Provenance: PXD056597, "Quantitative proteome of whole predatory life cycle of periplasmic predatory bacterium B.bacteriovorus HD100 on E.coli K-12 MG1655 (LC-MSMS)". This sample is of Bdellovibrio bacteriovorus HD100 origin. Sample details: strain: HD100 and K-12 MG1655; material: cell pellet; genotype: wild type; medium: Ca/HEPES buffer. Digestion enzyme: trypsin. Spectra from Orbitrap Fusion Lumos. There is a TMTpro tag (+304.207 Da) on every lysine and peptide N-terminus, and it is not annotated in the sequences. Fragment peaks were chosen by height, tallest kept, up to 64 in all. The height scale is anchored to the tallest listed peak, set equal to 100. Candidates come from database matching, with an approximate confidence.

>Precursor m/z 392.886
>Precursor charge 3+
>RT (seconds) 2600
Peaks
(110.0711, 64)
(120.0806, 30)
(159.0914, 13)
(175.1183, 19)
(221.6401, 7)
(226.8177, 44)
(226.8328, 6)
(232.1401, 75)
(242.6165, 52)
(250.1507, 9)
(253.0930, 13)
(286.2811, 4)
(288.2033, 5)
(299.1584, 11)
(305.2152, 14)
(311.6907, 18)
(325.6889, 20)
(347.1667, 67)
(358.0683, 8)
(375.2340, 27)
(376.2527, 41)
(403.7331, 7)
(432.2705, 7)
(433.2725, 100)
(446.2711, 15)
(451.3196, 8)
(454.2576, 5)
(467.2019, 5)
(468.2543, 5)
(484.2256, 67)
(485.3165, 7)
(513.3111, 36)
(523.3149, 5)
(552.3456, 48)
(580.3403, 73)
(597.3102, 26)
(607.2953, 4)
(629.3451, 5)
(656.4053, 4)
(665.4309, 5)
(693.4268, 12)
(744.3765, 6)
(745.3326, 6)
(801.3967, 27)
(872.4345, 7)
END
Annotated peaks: imm(H) = 110.0711, imm(F) = 120.0806, y1 = 175.1183, y2 = 232.1401, y4++ = 242.6165, int HD = 253.0930, y5++ = 299.1584, whole tag = 305.2152, y3 = 347.1667, b1 = 376.2527, b2 = 433.2725, y4-NH3 = 467.2019, y4 = 484.2256, a3 = 552.3456, b3 = 580.3403, y5 = 597.3102, a4 = 665.4309, b4 = 693.4268, y6 = 744.3765, y7 = 801.3967
Interpretation: AGFLHDGR (0.99)
Modifications: only the fixed ones; Calculated monoisotopic mass: 1175.6372 Da; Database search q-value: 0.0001; From protein: Thiol oxidoreductase (Bd0577, Q6MQA2); Precursor neutral mass: 1175.636 Da; Stretches of unproven order: none